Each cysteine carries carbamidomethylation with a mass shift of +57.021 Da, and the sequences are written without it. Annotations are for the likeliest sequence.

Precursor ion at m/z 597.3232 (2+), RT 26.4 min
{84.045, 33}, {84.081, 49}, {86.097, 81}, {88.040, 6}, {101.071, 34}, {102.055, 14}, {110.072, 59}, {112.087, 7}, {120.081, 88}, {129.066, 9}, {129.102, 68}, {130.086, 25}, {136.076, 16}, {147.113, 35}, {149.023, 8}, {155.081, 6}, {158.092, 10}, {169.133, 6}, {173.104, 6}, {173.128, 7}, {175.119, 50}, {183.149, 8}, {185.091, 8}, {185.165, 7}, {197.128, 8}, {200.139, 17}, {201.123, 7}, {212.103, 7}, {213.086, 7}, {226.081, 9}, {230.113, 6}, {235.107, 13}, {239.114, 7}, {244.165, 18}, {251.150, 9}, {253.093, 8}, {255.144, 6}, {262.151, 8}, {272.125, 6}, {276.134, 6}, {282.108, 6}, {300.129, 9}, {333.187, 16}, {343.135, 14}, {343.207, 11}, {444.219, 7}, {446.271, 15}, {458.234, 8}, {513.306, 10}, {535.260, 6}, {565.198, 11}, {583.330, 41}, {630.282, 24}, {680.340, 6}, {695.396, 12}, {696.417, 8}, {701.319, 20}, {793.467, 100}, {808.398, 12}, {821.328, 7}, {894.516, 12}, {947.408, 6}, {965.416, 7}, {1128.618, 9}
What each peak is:
  84.045 imm Q-NH3
  86.097 imm L/I
  101.071 imm Q
  110.072 imm H
  112.087 imm R-NH3
  158.092 y1-NH3+
  175.119 y1+
  262.151 y2+
  300.129 b3+
  333.187 y3+
  446.271 y4+
  458.234 b9-NH3++
  583.330 y5+
  696.417 y6+
  793.467 y7+
  894.516 y8+
Hits:
1) GNQTPLHIASR, probability 0.99
Modified residues: none | Formula: C50H84N18O16 | Intensity explained: 42% | Cleavages seen: 8 of 10 | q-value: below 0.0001 | Precursor neutral mass: 1192.632 Da | Residues whose order the peaks leave open: G1-Q3

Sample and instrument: Sample origin: Schistosoma mansoni. Recorded for this sample: material: male posterior third (back end); time: adult, 45 days after mouse infection; sex: male. Protease used: trypsin.